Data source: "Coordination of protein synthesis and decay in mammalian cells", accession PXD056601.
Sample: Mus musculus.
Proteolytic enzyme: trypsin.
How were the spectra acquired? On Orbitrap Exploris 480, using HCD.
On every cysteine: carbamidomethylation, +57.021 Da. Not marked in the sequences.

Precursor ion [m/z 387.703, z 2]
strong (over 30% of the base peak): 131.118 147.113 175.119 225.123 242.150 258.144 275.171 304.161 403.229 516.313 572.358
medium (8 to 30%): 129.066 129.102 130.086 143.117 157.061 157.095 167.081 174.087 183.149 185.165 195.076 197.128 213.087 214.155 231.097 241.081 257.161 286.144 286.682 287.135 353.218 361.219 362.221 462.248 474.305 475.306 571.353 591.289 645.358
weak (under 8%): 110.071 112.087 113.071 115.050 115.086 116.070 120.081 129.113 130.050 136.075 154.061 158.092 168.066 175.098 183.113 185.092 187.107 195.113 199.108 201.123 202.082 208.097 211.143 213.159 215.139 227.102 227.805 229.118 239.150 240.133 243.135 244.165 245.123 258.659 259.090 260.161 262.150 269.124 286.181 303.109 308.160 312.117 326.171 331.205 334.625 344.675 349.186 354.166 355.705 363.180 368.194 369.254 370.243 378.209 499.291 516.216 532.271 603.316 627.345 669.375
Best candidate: EELAGQK
ID confidence: 0.95
Not ruled out: none found
Modifications: none
Molecular formula: C32H55N9O13
Monoisotopic mass: 773.3919 Da
Bonds covered: 5 of 6
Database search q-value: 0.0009
Protein match: Polycystin-2-like protein 1 (Pkd2l1, A2A259)
Matched peaks: 129.102 (y(1)-18), 130.086 (y(1)-17), 147.113 (y(1)), 231.097 (a(2)), 241.081 (b(2)-18), 242.150 (int LAG), 257.161 (y(2)-18), 258.144 (y(2)-17), 258.659 (y(5)^2+), 259.090 (b(2)), 275.171 (y(2)), 354.166 (b(3)-18), 403.229 (y(4)), 499.291 (y(5)-17), 516.313 (y(5)), 627.345 (y(6)-18), 645.358 (y(6))